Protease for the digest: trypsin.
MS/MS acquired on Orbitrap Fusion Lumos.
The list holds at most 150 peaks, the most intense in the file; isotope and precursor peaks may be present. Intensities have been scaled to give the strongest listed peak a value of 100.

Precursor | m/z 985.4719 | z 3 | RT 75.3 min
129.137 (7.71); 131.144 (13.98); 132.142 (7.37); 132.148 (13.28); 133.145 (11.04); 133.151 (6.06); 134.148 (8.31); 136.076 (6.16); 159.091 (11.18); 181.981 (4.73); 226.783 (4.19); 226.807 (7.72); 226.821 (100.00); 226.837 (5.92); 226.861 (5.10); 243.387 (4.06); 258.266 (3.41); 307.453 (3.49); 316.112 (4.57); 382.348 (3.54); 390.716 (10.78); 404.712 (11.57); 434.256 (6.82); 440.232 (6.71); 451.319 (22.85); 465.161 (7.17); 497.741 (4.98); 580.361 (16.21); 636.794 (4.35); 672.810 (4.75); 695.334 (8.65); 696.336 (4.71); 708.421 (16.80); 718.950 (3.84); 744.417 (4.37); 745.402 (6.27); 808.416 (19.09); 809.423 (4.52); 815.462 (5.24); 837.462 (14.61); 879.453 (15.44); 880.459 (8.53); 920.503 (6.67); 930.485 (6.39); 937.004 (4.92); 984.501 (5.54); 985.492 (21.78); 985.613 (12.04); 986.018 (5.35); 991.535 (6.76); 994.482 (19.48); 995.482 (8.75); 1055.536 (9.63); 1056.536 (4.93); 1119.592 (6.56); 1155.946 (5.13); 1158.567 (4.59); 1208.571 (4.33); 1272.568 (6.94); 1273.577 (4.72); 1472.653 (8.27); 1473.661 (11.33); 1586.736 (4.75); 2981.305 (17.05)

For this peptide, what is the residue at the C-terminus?
Lysine, K.

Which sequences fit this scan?
1) [TMTpro]-EM[Oxidation]NIADYDAELWQAM[Oxidation]EQEK[TMTpro] (99%)

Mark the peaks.
451.319 (y1); 994.482 (b6); 808.416 (b4); 708.421 (y3); 580.361 (y2); 879.453 (b5); 837.462 (y4); 131.144 (reporter); 132.148 (reporter); 1473.661 (b10 isotope); 159.091 (imm W); 133.145 (reporter); 1055.536 (y6); 995.482 (b6 isotope); 695.334 (b3); 880.459 (b5 isotope); 134.148 (reporter); 1472.653 (b10); 129.137 (reporter); 132.142 (reporter); 465.161 (internal-ADYD); 1272.568 (b8); 434.256 (b1); 991.535 (y6-CH4SO); 920.503 (y5-CH4SO); 1119.592 (y7-CH4SO); 930.485 (b6-CH4SO); 136.076 (imm Y); 133.151 (reporter); 815.462 (b5-CH4SO); 1056.536 (y6 isotope); 1273.577 (b8 isotope); 696.336 (b3 isotope); 316.112 (internal-DAE); 809.423 (b4 isotope); 744.417 (b4-CH4SO); 1208.571 (b8-CH4SO)

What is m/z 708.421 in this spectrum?
The identity of the m/z 708.421 peak is y3: the last 3 residues (QEK), charge 1+.

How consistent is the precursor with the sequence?
The expected m/z is 985.4730, making the error -1.1 ppm.

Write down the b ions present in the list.
b1, b3, b4, b5, b6, b8 and b10.

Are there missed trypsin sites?
Missed cleavages: none.